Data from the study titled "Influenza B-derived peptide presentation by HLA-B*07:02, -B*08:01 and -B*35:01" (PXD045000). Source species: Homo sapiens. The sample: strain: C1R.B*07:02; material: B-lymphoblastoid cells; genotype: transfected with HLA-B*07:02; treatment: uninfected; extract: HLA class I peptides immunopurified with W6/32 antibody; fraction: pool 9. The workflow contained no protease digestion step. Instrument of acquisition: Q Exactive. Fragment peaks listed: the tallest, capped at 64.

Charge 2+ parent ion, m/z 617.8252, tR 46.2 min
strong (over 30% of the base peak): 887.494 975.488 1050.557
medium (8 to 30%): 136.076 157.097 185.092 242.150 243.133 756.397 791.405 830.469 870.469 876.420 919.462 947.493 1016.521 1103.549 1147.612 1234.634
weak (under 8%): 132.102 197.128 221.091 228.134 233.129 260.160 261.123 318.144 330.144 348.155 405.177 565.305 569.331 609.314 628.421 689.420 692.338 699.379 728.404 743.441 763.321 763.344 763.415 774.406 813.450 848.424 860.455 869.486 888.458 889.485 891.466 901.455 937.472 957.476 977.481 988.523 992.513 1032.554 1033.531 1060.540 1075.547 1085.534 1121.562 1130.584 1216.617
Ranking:
* SPYGSDRLVQL 0.99
PTMs: none | Taxon: Homo sapiens | Measured neutral mass: 1233.636 Da | Order not fixed by the main ion series: D6-R7
Peak identities: y(1)+ at 132.102; Imm-Y at 136.076; a(2)+ at 157.097; b(2)+ at 185.092; YG internal at 221.091; VQ internal at 228.134; PY-CO internal at 233.129; y(2)-H2O+ at 242.150; y(2)-NH3+ at 243.133; y(2)+ at 260.160; PY internal at 261.123; PYG internal at 318.144; b(3)-H2O+ at 330.144; b(3)+ at 348.155; b(4)+ at 405.177; y(10)-H2O++ at 565.305; parent-NH3++ at 609.314; y(6)+ at 743.441; b(7)+ at 763.344; y(7)-NH3+ at 813.450; y(7)+ at 830.469; a(8)+ at 848.424; y(8)-H2O+ at 869.486; y(8)-NH3+ at 870.469; b(8)+ at 876.420; y(8)+ at 887.494; a(9)+ at 947.493; b(9)-H2O+ at 957.476; b(9)+ at 975.488; y(9)-H2O+ at 1032.554; y(9)-NH3+ at 1033.531; y(9)+ at 1050.557; a(10)+ at 1075.547; b(10)-H2O+ at 1085.534; b(10)+ at 1103.549; y(10)-NH3+ at 1130.584; y(10)+ at 1147.612